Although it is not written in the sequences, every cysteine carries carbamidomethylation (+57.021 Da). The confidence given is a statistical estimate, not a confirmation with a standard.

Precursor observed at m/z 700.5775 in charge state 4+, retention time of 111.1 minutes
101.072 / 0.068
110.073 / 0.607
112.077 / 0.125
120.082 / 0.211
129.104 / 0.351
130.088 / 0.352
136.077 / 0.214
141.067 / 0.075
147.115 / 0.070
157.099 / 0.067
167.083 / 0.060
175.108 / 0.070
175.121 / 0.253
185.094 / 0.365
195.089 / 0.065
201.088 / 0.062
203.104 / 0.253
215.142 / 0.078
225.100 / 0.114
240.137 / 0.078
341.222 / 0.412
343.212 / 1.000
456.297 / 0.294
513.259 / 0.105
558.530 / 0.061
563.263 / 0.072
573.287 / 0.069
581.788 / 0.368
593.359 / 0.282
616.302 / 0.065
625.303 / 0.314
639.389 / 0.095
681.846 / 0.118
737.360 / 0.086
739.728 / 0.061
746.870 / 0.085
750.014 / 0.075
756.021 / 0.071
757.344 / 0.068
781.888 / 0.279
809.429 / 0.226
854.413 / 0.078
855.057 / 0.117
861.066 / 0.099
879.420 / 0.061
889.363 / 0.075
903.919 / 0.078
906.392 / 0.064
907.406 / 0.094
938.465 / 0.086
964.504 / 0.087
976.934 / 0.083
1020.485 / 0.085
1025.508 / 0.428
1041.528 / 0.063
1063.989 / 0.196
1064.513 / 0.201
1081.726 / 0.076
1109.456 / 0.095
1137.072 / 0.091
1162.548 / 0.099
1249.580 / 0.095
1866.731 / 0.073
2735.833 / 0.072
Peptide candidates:
  TTKFGHSSFDQAEISHSESEHLPAR isolated at M+1 (prob. 80%)
  TTKFGHSSFDQ[Deamidated]AEISHSESEHLPAR (prob. 10%)
Taxon: Homo sapiens
Fragment ions, assuming the first: 343.212 -> y3, 110.073 -> imm(H), 1025.508 -> y9, 581.788 -> y10++, 185.094 -> b2-H2O, 625.303 -> y11++, 456.297 -> y4, 593.359 -> y5, 781.888 -> y14++, 203.104 -> b2, 175.121 -> y1, 809.429 -> y7, 120.082 -> imm(F), 1063.989 -> y19++, 681.846 -> y12++, 225.100 -> HS internal, 513.259 -> y9++, 737.360 -> y13-H2O++, 938.465 -> y8, 1020.485 -> y18++, 175.108 -> a2, 101.072 -> imm(Q), 157.099 -> b3-H2O++, 616.302 -> y11-H2O++, 195.089 -> GH internal, 201.088 -> AE internal

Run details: Sample origin: Homo sapiens. Sample conditions: material: cell line. For these spectra the fragmentation method was HCD.